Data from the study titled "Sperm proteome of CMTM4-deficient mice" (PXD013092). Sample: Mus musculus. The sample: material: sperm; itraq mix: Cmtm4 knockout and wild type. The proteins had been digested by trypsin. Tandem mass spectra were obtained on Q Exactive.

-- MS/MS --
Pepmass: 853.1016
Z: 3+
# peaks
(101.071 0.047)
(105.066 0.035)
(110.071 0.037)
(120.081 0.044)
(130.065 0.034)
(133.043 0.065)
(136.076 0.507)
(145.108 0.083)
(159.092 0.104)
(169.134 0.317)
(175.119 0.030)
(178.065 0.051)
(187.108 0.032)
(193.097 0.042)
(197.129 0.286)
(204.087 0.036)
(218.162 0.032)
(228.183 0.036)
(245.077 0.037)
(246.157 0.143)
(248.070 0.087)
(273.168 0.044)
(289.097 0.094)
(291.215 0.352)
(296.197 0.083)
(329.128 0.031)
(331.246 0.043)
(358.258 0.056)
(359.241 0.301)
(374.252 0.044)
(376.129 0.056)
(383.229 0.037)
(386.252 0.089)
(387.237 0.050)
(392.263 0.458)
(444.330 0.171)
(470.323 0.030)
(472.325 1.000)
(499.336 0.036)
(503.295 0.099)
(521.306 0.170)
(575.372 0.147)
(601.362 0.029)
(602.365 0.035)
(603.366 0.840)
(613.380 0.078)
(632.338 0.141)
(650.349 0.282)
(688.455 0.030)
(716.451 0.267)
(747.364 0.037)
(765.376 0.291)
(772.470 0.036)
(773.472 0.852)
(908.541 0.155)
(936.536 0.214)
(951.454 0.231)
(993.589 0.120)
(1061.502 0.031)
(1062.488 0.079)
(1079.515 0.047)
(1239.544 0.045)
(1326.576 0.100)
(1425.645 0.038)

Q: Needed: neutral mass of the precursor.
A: That works out to 2556.283 Da: (m/z − 1.00728) × 3.

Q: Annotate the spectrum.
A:
101.071: imm Q
133.043: imm C(cam)
136.076: imm Y
145.108: tag ion
159.092: imm W
169.134: int(PV-CO)
187.108: int(VS)
197.129: int(PV)
218.162: a1
245.077: int(DE)
246.157: b1
248.070: int(SC[Carbamidomethyl])
289.097: int(C[Carbamidomethyl]Q)
291.215: y1
296.197: int(PVV)
331.246: a2
359.241: b2
374.252: y2-H2O
376.129: int(SC[Carbamidomethyl]Q)
383.229: int(PVVS)
392.263: y2
444.330: a3
472.325: b3
503.295: y3-H2O
521.306: y3
575.372: a4
603.366: b4
632.338: y4-H2O
650.349: y4
688.455: a5
716.451: b5
747.364: y5-H2O
765.376: y5
773.472: b6
908.541: a7
936.536: b7
951.454: y6
1061.502: y7-H2O
1062.488: y7-NH3
1079.515: y7
1239.544: y8
1326.576: y9
1425.645: y10

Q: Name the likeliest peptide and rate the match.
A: [iTRAQ4plex]-TILMIGYPVVSC[Carbamidomethyl]QWDEETK[iTRAQ4plex] (99%)

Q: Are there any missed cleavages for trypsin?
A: No site was missed.

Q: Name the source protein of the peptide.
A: Inactive ribonuclease-like protein 9 (Rnase9, P60154), residues 152 to 170.

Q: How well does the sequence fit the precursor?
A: With a calculated m/z of 853.1022, the error comes to -0.7 ppm.

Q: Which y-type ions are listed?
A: y1, y2, y3, y4, y5, y6, y7, y8, y9 and y10.